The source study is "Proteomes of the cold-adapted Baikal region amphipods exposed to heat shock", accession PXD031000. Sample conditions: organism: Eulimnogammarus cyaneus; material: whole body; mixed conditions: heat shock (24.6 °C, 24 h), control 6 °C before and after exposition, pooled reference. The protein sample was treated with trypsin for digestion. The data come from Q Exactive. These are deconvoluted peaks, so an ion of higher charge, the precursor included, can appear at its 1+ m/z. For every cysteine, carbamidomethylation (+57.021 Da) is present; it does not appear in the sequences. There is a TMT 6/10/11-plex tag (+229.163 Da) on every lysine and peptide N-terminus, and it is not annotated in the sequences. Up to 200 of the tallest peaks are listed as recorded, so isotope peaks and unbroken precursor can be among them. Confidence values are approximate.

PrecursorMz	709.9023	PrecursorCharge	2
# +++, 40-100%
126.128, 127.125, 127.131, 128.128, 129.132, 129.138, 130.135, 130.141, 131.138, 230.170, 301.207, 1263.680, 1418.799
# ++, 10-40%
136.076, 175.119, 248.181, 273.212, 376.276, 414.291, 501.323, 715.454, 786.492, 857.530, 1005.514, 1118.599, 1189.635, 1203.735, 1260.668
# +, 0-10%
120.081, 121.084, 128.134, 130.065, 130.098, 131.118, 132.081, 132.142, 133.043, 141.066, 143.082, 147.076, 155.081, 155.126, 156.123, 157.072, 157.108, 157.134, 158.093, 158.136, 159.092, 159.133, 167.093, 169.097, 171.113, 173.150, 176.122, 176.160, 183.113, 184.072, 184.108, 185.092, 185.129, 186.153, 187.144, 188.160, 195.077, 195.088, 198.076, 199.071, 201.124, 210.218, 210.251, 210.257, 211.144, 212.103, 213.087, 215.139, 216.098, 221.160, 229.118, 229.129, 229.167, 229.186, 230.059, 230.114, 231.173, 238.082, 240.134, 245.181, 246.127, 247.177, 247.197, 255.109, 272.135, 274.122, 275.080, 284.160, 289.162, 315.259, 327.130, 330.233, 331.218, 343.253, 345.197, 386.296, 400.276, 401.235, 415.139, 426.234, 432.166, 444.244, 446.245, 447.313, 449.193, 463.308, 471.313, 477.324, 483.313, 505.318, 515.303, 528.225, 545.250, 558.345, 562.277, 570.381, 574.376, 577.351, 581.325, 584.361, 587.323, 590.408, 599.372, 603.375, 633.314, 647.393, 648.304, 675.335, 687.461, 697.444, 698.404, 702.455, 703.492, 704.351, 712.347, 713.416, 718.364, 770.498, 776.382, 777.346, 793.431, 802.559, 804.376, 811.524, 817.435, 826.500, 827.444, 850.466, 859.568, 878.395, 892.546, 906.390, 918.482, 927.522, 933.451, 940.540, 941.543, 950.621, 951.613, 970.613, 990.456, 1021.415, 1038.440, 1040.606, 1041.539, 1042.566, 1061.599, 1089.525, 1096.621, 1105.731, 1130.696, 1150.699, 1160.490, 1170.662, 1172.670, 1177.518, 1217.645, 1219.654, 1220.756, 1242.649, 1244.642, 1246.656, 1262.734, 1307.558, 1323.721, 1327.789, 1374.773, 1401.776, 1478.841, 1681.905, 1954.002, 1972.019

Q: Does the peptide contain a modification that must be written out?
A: None to report.

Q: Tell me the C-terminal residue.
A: R (arginine).

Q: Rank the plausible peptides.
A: ALSTIAALCNR
Reliability: 99%

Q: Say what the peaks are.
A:
mz,ion
126.128,reporter
127.125,reporter
127.131,reporter
128.128,reporter
128.134,reporter
129.132,reporter
129.138,reporter
130.135,reporter
130.141,reporter
131.138,reporter
132.142,reporter iso1
133.043,imm C(cam)
157.108,y1-H2O
158.093,y1-NH3
175.119,y1
176.122,y1 iso1
230.170,cleaved tag
231.173,cleaved tag iso1
272.135,y2-NH3
273.212,a1
289.162,y2
301.207,b1
386.296,a2
414.291,b2
432.166,y3-NH3
449.193,y3
483.313,b3-H2O
501.323,b3
545.250,y4-NH3
562.277,y4
584.361,b4-H2O
633.314,y5
687.461,a5
697.444,b5-H2O
704.351,y6
715.454,b5
786.492,b6
817.435,y7
857.530,b7
918.482,y8
970.613,b8
1005.514,y9
1118.599,y10
1418.799,precursor

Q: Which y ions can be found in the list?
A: y1, y2, y3, y4, y5, y6, y7, y8, y9 and y10.